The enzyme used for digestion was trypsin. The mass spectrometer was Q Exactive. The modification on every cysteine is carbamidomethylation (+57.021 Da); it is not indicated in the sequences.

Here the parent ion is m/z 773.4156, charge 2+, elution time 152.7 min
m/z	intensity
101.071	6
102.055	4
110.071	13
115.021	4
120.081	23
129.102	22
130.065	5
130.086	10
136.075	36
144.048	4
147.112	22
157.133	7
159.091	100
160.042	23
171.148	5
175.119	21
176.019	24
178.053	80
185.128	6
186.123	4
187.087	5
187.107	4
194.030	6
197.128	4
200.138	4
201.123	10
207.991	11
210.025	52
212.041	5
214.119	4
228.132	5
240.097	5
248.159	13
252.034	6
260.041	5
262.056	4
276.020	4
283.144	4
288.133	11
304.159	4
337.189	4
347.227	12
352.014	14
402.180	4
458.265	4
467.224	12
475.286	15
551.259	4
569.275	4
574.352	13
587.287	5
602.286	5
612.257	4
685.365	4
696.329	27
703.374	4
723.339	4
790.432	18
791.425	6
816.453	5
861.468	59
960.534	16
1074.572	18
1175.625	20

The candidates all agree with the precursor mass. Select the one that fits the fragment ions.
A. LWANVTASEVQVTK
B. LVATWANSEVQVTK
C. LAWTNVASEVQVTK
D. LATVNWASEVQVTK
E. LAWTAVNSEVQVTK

Selected: C, LAWTNVASEVQVTK.

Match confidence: high, 99%
Ion assignments: {"y(1)": 147.112, "y(2)": 248.159, "y(3)": 347.227, "y(4)": 475.286, "y(5)": 574.352, "y(7)": 790.432, "y(8)": 861.468, "y(9)": 960.534, "y(10)": 1074.572, "y(11)": 1175.625, "b(2)": 185.128, "b(6)": 685.365, "y(1)-18": 129.102, "y(1)-17": 130.086, "y(4)-17": 458.265, "b(5)-17": 569.275, "a(2)": 157.133, "int WTN": 402.180, "imm(Q)": 101.071, "imm(E)": 102.055, "imm(W)": 159.091}